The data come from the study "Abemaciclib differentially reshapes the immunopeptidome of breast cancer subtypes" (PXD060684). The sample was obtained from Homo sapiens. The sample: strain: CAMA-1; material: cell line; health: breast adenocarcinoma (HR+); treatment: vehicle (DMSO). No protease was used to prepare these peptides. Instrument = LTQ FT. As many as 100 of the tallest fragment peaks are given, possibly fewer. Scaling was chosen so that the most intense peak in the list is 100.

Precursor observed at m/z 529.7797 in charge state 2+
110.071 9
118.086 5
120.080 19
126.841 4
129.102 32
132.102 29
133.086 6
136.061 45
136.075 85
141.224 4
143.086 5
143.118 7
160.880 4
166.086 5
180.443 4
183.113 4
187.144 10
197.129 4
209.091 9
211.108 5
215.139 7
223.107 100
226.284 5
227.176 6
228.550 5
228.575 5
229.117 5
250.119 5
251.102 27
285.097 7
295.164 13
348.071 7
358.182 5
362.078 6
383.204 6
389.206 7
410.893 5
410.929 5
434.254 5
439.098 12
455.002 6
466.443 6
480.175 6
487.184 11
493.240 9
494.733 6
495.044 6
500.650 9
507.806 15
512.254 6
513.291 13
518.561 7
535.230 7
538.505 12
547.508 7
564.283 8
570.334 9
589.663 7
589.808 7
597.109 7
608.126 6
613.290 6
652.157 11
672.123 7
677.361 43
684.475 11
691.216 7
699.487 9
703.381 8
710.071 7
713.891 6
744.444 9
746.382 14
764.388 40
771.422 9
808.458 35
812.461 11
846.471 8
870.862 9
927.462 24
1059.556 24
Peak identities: [(132.102, "y1"), (295.164, "y2"), (808.458, "y7"), (251.102, "b2"), (493.240, "b4"), (564.283, "b5"), (677.361, "b6"), (764.388, "b7"), (927.462, "b8"), (746.382, "b7-18"), (223.107, "a2"), (136.075, "imm. Y")]
Putative peptide: SYNKAISYL
Confidence in the match: 0.99
Other candidates: n/a
Precursor error: +0.4 ppm
Share of listed intensity explained: 43%
Backbone bonds with an ion: 6 of 8
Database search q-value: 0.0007
Source protein: DnaJ homolog subfamily C member 25 (DNAJC25, Q9H1X3)
Species: Homo sapiens
Measured neutral mass: 1057.545 Da
Residues whose order the peaks leave open: S1-Y2, N3-K4